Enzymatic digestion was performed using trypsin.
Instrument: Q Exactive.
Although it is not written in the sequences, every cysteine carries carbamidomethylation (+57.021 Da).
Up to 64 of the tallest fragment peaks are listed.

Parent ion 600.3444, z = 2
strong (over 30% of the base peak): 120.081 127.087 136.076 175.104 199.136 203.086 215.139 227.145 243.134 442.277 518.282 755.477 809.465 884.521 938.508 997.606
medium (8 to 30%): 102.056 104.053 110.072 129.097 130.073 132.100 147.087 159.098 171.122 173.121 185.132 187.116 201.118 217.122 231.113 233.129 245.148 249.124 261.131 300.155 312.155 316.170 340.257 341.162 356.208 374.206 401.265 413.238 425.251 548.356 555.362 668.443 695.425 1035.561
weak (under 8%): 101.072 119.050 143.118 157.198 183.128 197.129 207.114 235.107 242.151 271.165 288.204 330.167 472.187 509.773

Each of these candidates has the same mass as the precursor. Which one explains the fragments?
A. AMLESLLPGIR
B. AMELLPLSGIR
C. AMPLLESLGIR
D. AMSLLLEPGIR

The answer is A, AMLESLLPGIR.

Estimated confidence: almost certain
Peak annotations:
ion	m/z
y2	288.204
y4	442.277
y5	555.362
y6	668.443
y7	755.477
y8	884.521
y9	997.606
b2	203.086
b3	316.170
y4-NH3	425.251
internal LES-H2O	312.155
internal LES	330.167
immonium E	102.056
immonium M	104.053